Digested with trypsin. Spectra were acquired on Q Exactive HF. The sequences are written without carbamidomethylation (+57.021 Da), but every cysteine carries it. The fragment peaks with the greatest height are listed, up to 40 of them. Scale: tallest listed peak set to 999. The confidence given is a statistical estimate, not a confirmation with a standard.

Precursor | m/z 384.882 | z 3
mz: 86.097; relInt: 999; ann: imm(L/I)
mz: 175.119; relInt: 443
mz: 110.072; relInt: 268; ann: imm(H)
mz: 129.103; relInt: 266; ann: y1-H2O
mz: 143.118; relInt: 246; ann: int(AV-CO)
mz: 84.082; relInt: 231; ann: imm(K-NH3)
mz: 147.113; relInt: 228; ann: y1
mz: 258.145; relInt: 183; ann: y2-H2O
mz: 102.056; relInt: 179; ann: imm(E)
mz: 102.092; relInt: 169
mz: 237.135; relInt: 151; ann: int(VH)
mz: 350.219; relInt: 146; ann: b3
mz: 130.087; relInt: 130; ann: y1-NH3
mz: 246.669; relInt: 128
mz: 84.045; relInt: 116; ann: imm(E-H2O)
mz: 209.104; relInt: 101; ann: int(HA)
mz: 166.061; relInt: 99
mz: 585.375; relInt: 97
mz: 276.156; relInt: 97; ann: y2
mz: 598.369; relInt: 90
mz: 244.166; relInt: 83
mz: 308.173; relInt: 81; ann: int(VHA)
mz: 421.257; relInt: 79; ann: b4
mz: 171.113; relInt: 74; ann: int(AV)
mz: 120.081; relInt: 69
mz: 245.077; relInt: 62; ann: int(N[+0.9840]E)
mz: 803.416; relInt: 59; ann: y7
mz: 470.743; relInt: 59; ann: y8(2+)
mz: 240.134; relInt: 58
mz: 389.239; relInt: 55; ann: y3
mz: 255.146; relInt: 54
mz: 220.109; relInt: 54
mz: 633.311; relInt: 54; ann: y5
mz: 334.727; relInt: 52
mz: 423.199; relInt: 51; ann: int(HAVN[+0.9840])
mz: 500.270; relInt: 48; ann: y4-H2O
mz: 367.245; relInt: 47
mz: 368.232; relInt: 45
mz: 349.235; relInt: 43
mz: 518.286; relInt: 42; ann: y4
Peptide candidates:
1. LVHAVN[+0.9840]EIEK [0.99]
Modified residues: deamidation on N6 | Calculated monoisotopic mass: 1151.6186 Da | Cleavages seen: 8 of 9 | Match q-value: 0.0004 | Observed mass: 1151.624 Da | Order not fixed by the main ion series: L1-V2